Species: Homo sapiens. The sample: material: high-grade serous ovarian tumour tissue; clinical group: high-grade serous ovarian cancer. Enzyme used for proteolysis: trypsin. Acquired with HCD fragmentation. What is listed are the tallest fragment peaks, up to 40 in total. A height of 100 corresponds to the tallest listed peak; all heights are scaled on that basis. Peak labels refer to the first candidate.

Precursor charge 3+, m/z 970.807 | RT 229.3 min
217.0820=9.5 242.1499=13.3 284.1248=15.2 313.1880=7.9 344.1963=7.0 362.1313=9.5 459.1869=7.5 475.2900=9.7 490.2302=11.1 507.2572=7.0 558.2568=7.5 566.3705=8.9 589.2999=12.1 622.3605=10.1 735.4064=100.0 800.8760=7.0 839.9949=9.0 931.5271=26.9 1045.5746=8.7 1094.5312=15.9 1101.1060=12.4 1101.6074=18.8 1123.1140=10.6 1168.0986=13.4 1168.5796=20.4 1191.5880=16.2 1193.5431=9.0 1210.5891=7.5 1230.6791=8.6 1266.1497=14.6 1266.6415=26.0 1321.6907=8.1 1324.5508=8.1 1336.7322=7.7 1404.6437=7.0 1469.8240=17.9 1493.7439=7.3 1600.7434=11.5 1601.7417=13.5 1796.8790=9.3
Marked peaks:
mz,ion
475.29,y5
735.41,y7
931.53,y9
1045.57,y10
1321.69,y12
1493.74,y14
1094.53,y19^2
1168.10,y20^2
1266.15,y22^2
217.08,b2
362.13,b3-H2O
459.19,b4-H2O
558.26,b5-H2O
344.20,int PVF
490.23,int PYTGA
589.30,int PYTGAV
1266.64,y22^2 iso1
Peptide matches: {"ESYPVFYLFRDGDFENPVPYTGAVK": 0.90}
Modifications: none
Calculated mass: 2909.3912 Da
Intensity explained: 53%
Bond coverage: 10 of 24
Protein match: Endoplasmic reticulum resident protein 29 (ERP29, P30040)
Protein positions: 113-137
Protein's organism: Homo sapiens
Observed mass: 2909.399 Da
Order not shown by the fragments: E1-S2, P4-V5, Y7-D11, G12-D13, F14-E15, P17-V18, P19-Y20, T21-K25